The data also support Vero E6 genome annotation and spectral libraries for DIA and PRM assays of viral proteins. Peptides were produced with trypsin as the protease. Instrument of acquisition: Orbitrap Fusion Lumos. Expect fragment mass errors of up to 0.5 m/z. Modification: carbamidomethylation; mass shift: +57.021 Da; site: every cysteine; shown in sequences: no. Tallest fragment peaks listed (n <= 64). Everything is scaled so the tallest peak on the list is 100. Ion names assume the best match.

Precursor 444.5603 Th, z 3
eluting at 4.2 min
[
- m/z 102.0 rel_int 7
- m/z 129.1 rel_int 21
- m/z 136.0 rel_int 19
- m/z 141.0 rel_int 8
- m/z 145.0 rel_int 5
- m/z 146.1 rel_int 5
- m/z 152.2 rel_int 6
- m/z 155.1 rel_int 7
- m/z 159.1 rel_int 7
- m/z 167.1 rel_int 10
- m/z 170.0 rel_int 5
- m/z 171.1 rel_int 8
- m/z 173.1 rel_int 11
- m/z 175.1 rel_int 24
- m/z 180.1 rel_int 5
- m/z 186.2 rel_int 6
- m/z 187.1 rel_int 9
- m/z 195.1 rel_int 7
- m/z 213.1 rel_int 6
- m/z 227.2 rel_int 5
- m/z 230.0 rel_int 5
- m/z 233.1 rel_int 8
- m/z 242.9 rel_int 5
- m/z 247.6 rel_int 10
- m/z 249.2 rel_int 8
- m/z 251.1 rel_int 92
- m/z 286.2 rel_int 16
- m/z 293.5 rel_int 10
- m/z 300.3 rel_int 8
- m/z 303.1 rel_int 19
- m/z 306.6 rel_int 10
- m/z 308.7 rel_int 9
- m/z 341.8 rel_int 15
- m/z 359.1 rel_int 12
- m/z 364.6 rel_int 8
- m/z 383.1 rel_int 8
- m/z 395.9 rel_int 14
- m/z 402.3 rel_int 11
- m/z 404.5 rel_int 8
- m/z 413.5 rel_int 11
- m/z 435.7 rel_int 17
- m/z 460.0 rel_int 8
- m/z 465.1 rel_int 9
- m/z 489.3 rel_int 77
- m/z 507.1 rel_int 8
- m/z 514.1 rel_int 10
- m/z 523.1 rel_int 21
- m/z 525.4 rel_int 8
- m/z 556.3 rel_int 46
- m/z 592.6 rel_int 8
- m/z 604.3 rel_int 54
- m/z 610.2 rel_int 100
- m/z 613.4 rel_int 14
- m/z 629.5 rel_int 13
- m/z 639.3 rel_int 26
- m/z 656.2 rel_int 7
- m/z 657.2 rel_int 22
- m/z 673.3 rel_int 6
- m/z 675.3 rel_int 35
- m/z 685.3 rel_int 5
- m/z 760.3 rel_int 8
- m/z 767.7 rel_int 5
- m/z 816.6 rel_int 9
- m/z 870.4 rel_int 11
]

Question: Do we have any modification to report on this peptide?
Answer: No.

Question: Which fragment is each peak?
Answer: 136.0 is b2++, 152.2 is y2++, 175.1 is y1, 286.2 is y2-NH3, 303.1 is y2, 364.6 is b7++, 402.3 is y3, 489.3 is y4, 556.3 is b5, 604.3 is y5, 639.3 is b6-H2O, 675.3 is y6

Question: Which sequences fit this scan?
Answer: NRGDLTADSVQR (confident)

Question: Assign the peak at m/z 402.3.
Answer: Ion y3 is the peak at m/z 402.3: the last 3 residues (VQR), charge 1+.

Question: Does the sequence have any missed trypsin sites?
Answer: Missed cleavages: 1; C-terminal to R2.

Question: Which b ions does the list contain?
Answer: b2, b5 and b7.

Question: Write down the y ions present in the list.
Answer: y1, y2, y3, y4, y5 and y6.